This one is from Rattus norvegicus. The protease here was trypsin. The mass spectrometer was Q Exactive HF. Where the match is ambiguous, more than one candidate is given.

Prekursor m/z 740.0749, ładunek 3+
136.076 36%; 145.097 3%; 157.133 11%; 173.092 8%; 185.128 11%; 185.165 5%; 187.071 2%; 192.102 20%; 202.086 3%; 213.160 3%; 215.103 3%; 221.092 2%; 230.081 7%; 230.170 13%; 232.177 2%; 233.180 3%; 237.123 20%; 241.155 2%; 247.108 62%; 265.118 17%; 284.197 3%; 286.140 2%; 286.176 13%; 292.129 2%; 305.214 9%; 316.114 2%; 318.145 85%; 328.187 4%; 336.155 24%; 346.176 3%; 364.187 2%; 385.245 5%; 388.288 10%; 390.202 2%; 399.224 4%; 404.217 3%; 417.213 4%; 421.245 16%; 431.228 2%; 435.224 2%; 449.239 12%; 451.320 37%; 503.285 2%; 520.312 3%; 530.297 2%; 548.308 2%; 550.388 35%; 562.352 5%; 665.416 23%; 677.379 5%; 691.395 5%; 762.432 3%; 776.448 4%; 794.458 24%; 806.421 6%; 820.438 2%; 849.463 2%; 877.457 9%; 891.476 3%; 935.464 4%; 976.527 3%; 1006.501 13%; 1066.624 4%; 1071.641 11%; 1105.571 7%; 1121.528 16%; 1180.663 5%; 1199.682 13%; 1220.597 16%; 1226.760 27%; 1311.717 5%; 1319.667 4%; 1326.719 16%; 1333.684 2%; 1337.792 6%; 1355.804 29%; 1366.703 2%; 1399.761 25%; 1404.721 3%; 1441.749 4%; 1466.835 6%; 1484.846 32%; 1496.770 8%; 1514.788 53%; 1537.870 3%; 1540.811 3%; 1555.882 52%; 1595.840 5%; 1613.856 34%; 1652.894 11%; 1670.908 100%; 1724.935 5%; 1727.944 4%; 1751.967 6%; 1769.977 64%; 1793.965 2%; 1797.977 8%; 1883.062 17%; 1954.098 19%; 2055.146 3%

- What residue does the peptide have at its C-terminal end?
  K, lysine.

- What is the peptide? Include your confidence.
  YTALVDAEEK[+304.2071]EDVK[+304.2071]
Probability: 0.99

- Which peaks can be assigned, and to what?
  451.32  y1
550.39  y2
665.42  y3
794.46  y4
1226.76  y5
1355.80  y6
1484.85  y7
1555.88  y8
1670.91  y9
1769.98  y10
1883.06  y11
1954.10  y12
2055.15  y13
265.12  b2
336.16  b3
449.24  b4
548.31  b5
776.45  y4-H2O
1337.79  y6-H2O
1466.84  y7-H2O
1537.87  y8-H2O
1652.89  y9-H2O
1751.97  y10-H2O
247.11  b2-H2O
318.15  b3-H2O
431.23  b4-H2O
530.30  b5-H2O
237.12  a2
421.25  a4
520.31  a5
145.10  int. TA-CO
157.13  int. AL-CO
173.09  int. TA
185.13  int. AL
185.17  int. LV-CO
187.07  int. DA
213.16  int. LV
215.10  int. VD
284.20  int. ALV
286.14  int. VDA
286.18  int. TAL
316.11  int. DAE
328.19  int. LVD
385.25  int. TALV
399.22  int. ALVD
562.35  int. EK[+304.2071]
677.38  int. K[+304.2071]ED
691.40  int. EEK[+304.2071]
762.43  int. AEEK[+304.2071]
806.42  int. EK[+304.2071]ED
820.44  int. EEK[+304.2071]E
136.08  Imm-Y
305.21  cleaved tag

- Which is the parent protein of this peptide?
  ATP synthase peripheral stalk subunit d, mitochondrial (Atp5pd, P31399), residues 86 to 99.

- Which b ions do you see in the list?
  b2, b3, b4 and b5.

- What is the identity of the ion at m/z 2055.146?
  Peak m/z 2055.146 -> y13: the last 13 residues (TALVDAEEKEDVK), charge 1+.